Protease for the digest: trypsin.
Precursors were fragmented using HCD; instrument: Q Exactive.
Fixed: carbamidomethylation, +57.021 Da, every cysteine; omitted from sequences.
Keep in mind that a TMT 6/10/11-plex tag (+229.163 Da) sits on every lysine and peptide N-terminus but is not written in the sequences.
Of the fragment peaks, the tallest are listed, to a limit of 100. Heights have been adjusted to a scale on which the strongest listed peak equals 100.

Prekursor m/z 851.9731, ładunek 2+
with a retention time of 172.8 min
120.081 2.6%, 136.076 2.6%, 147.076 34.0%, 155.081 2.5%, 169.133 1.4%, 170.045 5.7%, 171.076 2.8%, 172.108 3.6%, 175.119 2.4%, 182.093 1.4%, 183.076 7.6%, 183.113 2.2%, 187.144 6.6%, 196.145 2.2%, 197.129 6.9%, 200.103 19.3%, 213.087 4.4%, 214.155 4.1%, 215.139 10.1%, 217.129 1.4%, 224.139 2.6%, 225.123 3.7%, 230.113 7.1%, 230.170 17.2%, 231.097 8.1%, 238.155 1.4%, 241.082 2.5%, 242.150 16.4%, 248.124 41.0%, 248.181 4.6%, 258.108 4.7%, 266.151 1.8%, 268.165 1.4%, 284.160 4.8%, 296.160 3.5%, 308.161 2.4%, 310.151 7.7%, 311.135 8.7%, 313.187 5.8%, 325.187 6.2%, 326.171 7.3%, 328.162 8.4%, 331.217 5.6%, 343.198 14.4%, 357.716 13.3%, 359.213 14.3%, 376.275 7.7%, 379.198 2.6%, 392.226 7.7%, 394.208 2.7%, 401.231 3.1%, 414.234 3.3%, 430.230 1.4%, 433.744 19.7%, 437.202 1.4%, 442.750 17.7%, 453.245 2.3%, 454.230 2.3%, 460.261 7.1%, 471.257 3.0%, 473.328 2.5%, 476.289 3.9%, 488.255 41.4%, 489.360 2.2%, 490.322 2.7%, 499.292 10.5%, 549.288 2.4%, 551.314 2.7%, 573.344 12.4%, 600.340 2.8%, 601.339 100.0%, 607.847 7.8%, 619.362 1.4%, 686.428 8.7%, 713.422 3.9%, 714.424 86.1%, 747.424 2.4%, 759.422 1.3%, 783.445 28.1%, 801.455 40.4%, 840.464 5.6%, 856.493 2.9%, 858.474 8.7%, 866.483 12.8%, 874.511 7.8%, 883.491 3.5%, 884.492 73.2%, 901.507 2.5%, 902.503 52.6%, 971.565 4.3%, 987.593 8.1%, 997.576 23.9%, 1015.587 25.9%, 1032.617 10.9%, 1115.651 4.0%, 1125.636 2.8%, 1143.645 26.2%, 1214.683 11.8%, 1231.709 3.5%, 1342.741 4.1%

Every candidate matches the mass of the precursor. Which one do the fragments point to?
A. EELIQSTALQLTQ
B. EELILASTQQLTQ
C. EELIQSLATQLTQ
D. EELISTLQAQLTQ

Select D (EELISTLQAQLTQ). Matched b and y ions by option: 8 for A, 8 for B, 8 for C and 12 for D.

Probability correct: 99%
Peak annotations: 147.076 y1; 172.108 int QA-CO; 187.144 int TL-CO; 197.129 int TL-H2O; 200.103 int QA; 214.155 int LQ-CO; 215.139 int TL; 230.113 y2-H2O; 230.170 intact tag; 231.097 y2-NH3; 242.150 int LQ; 248.124 y2; 313.187 int LQA; 328.162 int QAQ; 331.217 a1; 343.198 y3-H2O; 359.213 b1; 414.234 int TLQA; 430.230 int STLQ; 460.261 a2; 471.257 y4-H2O; 488.255 b2; 573.344 a3; 601.339 b3; 686.428 a4; 714.424 b4; 783.445 b5-H2O; 801.455 b5; 874.511 a6; 884.492 b6-H2O; 902.503 b6; 987.593 a7; 997.576 b7-H2O; 1015.587 b7; 1115.651 a8; 1125.636 b8-H2O; 1143.645 b8; 1214.683 b9; 1342.741 b10